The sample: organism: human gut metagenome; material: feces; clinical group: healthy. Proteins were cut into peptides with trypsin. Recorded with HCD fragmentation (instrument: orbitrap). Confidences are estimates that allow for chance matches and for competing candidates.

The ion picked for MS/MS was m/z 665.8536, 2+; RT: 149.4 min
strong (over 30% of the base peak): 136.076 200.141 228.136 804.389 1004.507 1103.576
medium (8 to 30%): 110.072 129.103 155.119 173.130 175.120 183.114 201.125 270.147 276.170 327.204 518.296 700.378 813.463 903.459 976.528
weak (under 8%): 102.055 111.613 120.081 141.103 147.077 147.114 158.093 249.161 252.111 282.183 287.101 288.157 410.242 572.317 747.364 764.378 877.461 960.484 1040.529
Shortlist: {"NIVTVGNDIETR": "99%"}
Intensity explained: 68%
Backbone bonds with an ion: 8 of 11
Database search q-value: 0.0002
Matched peaks:
m/z 175.120: y1
m/z 276.170: y2
m/z 518.296: y4
m/z 747.364: y6
m/z 804.389: y7
m/z 903.459: y8
m/z 1004.507: y9
m/z 1103.576: y10
m/z 228.136: b2
m/z 327.204: b3
m/z 158.093: y1-NH3
m/z 410.242: b4-H2O
m/z 200.141: a2
m/z 173.130: VT-CO internal
m/z 183.114: VT-H2O internal
m/z 201.125: VT internal
m/z 287.101: GND internal
m/z 102.055: immonium E